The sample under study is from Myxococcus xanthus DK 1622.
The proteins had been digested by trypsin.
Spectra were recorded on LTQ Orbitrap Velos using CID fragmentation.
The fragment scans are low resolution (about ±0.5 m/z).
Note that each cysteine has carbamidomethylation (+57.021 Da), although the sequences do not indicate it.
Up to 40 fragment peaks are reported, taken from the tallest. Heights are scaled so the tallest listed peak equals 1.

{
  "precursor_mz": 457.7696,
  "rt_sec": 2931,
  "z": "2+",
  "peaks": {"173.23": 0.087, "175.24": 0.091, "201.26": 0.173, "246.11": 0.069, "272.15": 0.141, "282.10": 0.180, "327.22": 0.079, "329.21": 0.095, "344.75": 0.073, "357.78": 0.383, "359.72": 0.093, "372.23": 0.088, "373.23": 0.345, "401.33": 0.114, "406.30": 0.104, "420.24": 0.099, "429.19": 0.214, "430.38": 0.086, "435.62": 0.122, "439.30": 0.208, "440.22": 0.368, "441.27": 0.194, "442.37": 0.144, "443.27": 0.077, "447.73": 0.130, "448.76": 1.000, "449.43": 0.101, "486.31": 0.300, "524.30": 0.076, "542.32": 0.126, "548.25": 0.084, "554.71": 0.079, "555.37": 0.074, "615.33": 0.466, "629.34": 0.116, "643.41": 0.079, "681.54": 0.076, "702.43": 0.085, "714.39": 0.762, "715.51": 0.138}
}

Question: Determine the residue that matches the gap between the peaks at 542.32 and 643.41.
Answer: Difference 101.09, in line with threonine (T) (residue mass 101.05).

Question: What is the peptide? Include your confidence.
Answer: VTVEITPR
Conf.: high

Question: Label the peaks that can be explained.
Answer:
m/z 173.23: a2
m/z 175.24: y1
m/z 201.26: b2
m/z 272.15: y2 or a3
m/z 282.10: b3-18
m/z 357.78: y6(2+)
m/z 373.23: y3
m/z 429.19: b4
m/z 430.38: b4 M+1
m/z 448.76: p-18(2+)
m/z 486.31: y4
m/z 524.30: b5-18
m/z 542.32: b5
m/z 615.33: y5
m/z 643.41: b6
m/z 714.39: y6
m/z 715.51: y6 M+1

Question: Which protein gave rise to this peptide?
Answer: Activator of Hsp90 ATPase homologue 1/2-like C-terminal domain-containing protein (MXAN_4607, Q1D3J8), residues 101 to 108.

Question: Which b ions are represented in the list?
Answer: b2, b4, b5 and b6.

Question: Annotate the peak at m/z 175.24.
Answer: The peak at m/z 175.24 is assigned to y1, which represents the last residue (R), charge 1+.